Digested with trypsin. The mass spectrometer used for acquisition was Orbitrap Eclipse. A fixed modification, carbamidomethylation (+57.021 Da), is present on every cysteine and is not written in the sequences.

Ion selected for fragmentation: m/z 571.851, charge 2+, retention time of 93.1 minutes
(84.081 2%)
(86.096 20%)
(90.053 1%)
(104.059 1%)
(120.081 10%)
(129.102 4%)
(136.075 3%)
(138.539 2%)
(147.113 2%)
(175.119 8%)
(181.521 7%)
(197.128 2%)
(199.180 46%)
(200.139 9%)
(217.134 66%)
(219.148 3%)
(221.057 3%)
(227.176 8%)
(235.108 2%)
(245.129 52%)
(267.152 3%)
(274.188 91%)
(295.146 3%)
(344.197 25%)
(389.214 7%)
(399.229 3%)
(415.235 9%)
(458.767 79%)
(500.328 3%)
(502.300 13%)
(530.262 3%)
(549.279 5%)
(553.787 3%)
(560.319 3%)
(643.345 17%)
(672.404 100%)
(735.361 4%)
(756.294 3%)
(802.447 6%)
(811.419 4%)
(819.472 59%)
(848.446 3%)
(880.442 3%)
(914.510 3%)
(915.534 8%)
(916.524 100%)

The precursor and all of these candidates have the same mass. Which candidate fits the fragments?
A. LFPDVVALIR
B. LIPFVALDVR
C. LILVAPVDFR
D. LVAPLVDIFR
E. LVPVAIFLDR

Choice B, LIPFVALDVR. b and y ion matches: 1 for A, 9 for B, 4 for C, 1 for D and 1 for E.

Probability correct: 0.99
Peak assignments: 86.096: immonium L/I; 120.081: immonium F; 175.119: y1; 199.180: a2; 217.134: PF-CO internal; 227.176: b2; 245.129: PF internal; 274.188: y2; 344.197: PFV internal; 389.214: y3; 415.235: PFVA internal; 458.767: y8++; 502.300: y4; 643.345: PFVALD internal; 672.404: y6; 802.447: y7-NH3; 819.472: y7; 916.524: y8